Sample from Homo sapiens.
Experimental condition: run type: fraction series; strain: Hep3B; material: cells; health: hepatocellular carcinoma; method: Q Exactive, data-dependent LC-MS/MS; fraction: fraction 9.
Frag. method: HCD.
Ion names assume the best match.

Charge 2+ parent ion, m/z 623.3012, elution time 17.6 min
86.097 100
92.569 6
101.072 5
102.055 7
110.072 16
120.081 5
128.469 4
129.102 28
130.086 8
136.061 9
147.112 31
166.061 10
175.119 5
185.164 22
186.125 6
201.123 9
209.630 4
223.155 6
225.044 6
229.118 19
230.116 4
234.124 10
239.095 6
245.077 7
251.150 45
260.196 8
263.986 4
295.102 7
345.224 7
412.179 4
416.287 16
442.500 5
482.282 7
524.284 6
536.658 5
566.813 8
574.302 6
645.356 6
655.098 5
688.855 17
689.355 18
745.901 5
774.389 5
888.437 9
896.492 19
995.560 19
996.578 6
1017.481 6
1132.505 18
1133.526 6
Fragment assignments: imm. L/I 86.10, imm. E 102.06, y1-H2O 129.10, y1-NH3 130.09, y1 147.11, a2 201.12, b2 229.12, y2 260.20, y4 416.29, y6 645.36, y7 774.39, y8 888.44, y9 1017.48, y10 1132.51
Proposed peptide: IDENENN(deam)GVLK (0.90); IDENEN(deam)NGVLK (0.05)
Too few site-determining ions to place the modification firmly.
Modified residues: deamidation on N7; Monoisotopic mass: 1244.5885 Da; Bond coverage: 8 of 10; From protein: DDB1- and CUL4-associated factor 8 (DCAF8, Q5TAQ9); Protein positions: 364-374; Protein's organism: Homo sapiens; Stretches of unproven order: N6-N7, G8-V9